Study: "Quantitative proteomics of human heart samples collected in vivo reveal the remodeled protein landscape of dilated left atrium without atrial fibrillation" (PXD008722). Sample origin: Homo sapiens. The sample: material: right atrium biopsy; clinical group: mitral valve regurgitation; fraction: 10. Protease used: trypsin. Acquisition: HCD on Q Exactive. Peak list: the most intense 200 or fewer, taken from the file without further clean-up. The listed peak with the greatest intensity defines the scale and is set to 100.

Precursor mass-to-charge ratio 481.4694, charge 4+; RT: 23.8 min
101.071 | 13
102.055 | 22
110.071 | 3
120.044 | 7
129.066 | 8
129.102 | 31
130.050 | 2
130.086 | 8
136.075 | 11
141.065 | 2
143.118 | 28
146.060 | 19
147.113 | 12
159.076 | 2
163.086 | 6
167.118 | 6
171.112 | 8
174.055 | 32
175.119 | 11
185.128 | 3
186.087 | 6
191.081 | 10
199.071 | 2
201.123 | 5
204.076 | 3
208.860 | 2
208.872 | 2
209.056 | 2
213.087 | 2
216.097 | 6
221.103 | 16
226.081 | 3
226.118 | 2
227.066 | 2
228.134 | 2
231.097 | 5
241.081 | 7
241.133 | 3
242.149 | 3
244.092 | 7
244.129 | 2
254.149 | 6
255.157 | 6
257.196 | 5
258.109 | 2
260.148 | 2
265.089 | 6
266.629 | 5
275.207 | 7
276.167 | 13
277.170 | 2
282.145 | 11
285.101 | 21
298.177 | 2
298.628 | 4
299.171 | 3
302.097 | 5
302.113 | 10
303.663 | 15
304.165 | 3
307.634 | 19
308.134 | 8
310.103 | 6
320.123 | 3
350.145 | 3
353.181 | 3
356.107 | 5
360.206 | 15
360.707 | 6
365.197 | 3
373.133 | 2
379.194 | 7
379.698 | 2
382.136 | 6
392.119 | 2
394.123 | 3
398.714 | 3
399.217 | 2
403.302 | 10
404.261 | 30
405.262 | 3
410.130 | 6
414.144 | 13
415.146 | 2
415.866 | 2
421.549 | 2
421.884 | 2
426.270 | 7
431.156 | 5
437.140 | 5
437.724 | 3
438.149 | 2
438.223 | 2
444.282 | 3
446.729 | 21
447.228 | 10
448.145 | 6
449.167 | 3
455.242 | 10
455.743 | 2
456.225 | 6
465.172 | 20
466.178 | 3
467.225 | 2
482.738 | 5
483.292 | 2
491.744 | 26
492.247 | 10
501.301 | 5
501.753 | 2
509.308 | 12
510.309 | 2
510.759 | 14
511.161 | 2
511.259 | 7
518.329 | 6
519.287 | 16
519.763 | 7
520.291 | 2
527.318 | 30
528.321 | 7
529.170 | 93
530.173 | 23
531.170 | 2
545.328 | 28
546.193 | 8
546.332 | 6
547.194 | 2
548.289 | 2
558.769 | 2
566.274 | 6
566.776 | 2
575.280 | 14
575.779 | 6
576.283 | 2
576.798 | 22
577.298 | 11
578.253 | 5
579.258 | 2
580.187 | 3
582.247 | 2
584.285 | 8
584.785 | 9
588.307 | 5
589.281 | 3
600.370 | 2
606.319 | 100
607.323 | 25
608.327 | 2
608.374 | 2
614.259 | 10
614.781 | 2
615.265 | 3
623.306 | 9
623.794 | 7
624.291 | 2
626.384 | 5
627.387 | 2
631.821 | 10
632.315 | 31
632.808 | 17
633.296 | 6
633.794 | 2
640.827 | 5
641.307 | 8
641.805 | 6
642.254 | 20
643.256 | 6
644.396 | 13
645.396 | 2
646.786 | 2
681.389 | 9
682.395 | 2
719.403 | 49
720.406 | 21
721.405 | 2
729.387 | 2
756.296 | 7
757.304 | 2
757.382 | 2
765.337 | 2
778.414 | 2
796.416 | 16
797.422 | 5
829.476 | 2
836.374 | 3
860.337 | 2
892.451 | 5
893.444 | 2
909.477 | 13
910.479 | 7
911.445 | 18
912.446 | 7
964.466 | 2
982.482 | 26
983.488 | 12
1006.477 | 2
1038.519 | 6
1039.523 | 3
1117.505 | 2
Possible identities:
- M[Oxidation]HEDINEEW[Trp->Kynurenin]ISDKTR - 0.90
Modified residues: oxidation on M1 and oxidation to kynurenine on W9; Formula: C79H123N23O31S; Calculated mass: 1921.8476 Da; Precursor mass error: +0.5 ppm; Intensity explained: 46%; Cleavages seen: 13 of 14; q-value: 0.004; Source protein: NADH-ubiquinone oxidoreductase 75 kDa subunit, mitochondrial (NDUFS1, P28331); Species: Homo sapiens; Measured neutral mass: 1921.848 Da; Stretches of unproven order: M1-H2
Explained peaks: 175.119 -> y1 | 276.167 -> y2 | 404.261 -> y3 | 519.287 -> y4 | 260.148 -> y4^2 | 606.319 -> y5 | 303.663 -> y5^2 | 719.403 -> y6 | 360.206 -> y6^2 | 909.477 -> y7 | 455.242 -> y7^2 | 1038.519 -> y8 | 519.763 -> y8^2 | 584.285 -> y9^2 | 641.307 -> y10^2 | 285.101 -> b2 | 414.144 -> b3 | 529.170 -> b4 | 265.089 -> b4^2 | 642.254 -> b5 | 756.296 -> b6 | 588.307 -> y5-H2O | 892.451 -> y7-NH3 | 446.729 -> y7-NH3^2 | 510.759 -> y8-H2O^2 | 575.280 -> y9-H2O^2 | 221.103 -> b2-CH4SO | 350.145 -> b3-CH4SO | 465.172 -> b4-CH4SO | 511.161 -> b4-H2O | 578.253 -> b5-CH4SO | 614.259 -> a5 | 373.133 -> internal-NEE | 382.136 -> internal-HED | 431.156 -> internal-EEW[Trp->Kynurenin]-H2O | 449.167 -> internal-EEW[Trp->Kynurenin] | 102.055 -> E immonium | 110.071 -> H immonium | 277.170 -> y2 iso1 | 304.165 -> y5^2 iso1 | 360.707 -> y6^2 iso1 | 405.262 -> y3 iso1 | 415.146 -> b3 iso1 | 447.228 -> y7-NH3^2 iso1 | 455.743 -> y7^2 iso1 | 466.178 -> b4-CH4SO iso1 | 511.259 -> y8-H2O^2 iso1 | 520.291 -> y4 iso1 | 530.173 -> b4 iso1 | 575.779 -> y9-H2O^2 iso1 | 576.283 -> y9-H2O^2 iso2 | 579.258 -> b5-CH4SO iso1 | 584.785 -> y9^2 iso1 | 607.323 -> y5 iso1 | 608.327 -> y5 iso2 | 615.265 -> a5 iso1 | 641.805 -> y10^2 iso1 | 643.256 -> b5 iso1 | 720.406 -> y6 iso1 | 721.405 -> y6 iso2 | 757.304 -> b6 iso1 | 910.479 -> y7 iso1 | 1039.523 -> y8 iso1